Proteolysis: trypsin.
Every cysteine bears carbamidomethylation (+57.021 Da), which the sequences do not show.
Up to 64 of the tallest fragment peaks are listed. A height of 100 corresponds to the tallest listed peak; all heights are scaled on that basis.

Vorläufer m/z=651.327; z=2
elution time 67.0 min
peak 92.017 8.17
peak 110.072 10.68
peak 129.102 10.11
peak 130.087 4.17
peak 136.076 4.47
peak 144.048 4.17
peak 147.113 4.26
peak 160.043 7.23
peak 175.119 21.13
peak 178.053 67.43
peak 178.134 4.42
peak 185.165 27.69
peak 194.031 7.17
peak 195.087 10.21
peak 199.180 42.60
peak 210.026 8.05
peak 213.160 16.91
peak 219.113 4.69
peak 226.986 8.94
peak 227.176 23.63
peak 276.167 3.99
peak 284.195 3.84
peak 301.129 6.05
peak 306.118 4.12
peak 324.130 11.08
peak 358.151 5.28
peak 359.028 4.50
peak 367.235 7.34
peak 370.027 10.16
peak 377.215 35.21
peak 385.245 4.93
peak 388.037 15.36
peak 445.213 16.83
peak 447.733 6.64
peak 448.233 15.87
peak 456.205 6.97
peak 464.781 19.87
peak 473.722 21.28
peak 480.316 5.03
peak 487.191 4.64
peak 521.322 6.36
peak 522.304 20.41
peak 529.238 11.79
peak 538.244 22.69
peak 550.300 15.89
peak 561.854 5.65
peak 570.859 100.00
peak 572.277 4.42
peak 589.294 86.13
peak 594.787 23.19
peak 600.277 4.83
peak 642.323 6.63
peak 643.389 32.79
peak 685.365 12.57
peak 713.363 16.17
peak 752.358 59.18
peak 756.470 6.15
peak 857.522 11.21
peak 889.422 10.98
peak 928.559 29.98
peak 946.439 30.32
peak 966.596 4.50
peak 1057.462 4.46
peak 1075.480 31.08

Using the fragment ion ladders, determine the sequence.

Given a precursor m/z of 651.327 and a charge of 2+, the neutral mass equals 1300.639 Da.

With water plus a proton (19.018) as the starting point, the y ladder from the C-terminus reads:
y1 175.119: +156.101 = R
y2 276.167: +101.048 = T
y3 377.215: +101.048 = T
y5 589.294: +212.079 = perhaps D + P (order unknown)
y6 752.358: +163.064 = Y
y7 889.422: +137.064 = H
y8 946.439: +57.017 = G
y9 1075.480: +129.041 = E
Remainder from the last y ion to MH+: 226.17 = a mass that would fit L/I + L/I

b series, read from the N-terminus, starting from a proton (1.007):
b2 227.176: +226.169 = a mass that would fit L/I + L/I
b? 550.300: +323.124 = perhaps H + W (order unknown)
b? 713.363: +163.063 = Y

Sequence with mass gaps: [226.169 Da]EGHY[212.079 Da]TTR.

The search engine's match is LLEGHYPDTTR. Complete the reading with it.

Gap 226.169 -> LL (226.168)
Gap 212.079 -> PD (212.080)
Whole peptide: calculated 1300.641 Da, measured 1300.639.

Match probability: 99%
Annotated peaks: y5 (589.294); y6 (752.358); a2 (199.180); y3 (377.215); y9 (1075.480); y8 (946.439); b2 (227.176); y10²⁺ (594.787); y9²⁺ (538.244); y8²⁺ (473.722); y1 (175.119); a5 (522.304); y7²⁺ (445.213); b6 (713.363); b5 (550.300); a6 (685.365); y9-H2O²⁺ (529.238); int. EGH (324.130); y7 (889.422); imm H (110.072); int. GH (195.087); prec-H2O²⁺ (642.323); int. HY (301.129); int. GHY (358.151); int. EGHY (487.191); imm Y (136.076); y9-H2O (1057.462); int. EGH-H2O (306.118); y2 (276.167)